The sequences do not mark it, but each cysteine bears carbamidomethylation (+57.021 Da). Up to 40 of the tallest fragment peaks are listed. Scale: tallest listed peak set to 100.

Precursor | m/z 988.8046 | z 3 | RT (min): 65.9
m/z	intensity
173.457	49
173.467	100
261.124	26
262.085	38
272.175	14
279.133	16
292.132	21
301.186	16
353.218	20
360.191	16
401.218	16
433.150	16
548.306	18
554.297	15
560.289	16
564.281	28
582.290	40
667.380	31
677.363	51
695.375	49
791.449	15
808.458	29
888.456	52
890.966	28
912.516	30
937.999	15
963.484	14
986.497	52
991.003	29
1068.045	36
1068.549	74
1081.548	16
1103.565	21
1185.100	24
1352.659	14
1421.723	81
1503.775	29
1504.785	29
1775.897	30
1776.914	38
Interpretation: NM(+15.99)NGYYAPYVPGWDTHGLPVEQQLAK, 0.90
Chemical formula: C135H194N34O40S
Error: +0.3 ppm
Matched intensity: 38%
Bonds covered: 8 of 25
Measured neutral mass: 2963.392 Da
Order taken from the database: N1-M2, N3-G4, P8-Y9, P11-L18, P19-K26
Identified fragments:
b2 262.085
internal PYV 360.191
b4 433.150
internal PVEQQ 582.290
internal PVEQQL 695.375
y16^2+ 888.456
y8 912.516
y17^2+ 937.999
y19^2+ 1068.045
y19^2+ M+1 1068.549
y20^2+ 1103.565
y21^2+ 1185.100
y16 1775.897
y16 M+1 1776.914

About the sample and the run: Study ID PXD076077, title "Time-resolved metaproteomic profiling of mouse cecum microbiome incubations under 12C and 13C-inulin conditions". Protein cleavage by trypsin. Fragmentation was carried out by HCD, with Orbitrap Fusion as the instrument.